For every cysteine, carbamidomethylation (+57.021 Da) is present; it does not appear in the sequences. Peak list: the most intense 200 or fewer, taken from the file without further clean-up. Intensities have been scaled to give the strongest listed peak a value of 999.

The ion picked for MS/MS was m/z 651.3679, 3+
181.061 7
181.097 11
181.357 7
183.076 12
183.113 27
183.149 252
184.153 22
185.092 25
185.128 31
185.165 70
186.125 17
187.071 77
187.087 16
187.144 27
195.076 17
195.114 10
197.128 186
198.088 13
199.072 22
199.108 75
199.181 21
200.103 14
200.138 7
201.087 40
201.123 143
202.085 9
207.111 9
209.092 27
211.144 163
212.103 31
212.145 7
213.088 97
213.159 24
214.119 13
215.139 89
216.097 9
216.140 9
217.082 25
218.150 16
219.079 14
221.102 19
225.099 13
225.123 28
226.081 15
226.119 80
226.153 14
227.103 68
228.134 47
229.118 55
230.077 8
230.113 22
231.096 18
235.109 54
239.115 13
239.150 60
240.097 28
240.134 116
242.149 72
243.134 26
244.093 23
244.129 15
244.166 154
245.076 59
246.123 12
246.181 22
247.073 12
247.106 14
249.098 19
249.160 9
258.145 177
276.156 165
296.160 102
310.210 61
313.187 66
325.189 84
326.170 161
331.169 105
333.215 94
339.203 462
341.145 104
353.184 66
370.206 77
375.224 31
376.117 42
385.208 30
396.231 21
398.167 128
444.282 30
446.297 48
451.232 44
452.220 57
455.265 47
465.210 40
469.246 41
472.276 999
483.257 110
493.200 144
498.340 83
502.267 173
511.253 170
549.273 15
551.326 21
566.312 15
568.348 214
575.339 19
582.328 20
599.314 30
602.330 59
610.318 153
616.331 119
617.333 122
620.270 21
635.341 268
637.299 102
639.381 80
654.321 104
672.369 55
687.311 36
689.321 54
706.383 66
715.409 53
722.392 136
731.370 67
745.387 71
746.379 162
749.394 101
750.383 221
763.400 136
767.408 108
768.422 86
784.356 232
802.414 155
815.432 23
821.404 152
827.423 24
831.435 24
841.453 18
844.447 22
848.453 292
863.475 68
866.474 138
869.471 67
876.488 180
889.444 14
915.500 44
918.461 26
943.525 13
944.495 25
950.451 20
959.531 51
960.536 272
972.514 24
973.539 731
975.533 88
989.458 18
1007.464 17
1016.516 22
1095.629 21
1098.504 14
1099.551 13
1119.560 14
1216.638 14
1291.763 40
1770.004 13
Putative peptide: QKPDQGIVIPLQYPVEK - 99%
Molecular formula: C90H146N22O26; Mass error: +2.1 ppm; Matched intensity: 48%; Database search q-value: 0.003; Protein's organism: Homo sapiens; Observed mass: 1951.082 Da; Cleavage: one end was not made by the enzyme
Peak labels: 226.119 b4-H2O++, 239.150 b2-H2O, 240.134 b2-NH3, 258.145 y2-H2O, 276.156 y2, 310.210 int VIP, 326.170 int PVE, 339.203 int PLQ, 341.145 int PDQ, 375.224 y3, 398.167 int PDQG, 451.232 b4-H2O, 452.220 b4-NH3, 469.246 b4, 472.276 y4, 502.267 int PLQY, 511.253 int PDQGI, 610.318 int PDQGIV, 617.333 y5-H2O, 635.341 y5, 637.299 b6-NH3, 654.321 b6, 745.387 y6-H2O, 746.379 y6-NH3, 749.394 b7-H2O, 750.383 b7-NH3, 763.400 y6, 767.408 b7, 848.453 b8-H2O, 866.474 b8, 876.488 y7, 973.539 y8

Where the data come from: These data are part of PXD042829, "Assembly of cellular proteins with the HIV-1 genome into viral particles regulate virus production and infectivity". In terms of species, the sample is from Homo sapiens. The enzyme used for digestion was trypsin. Instrument | Q Exactive. Multiply charged fragments may be listed at their singly charged m/z, since the data were charge-deconvoluted.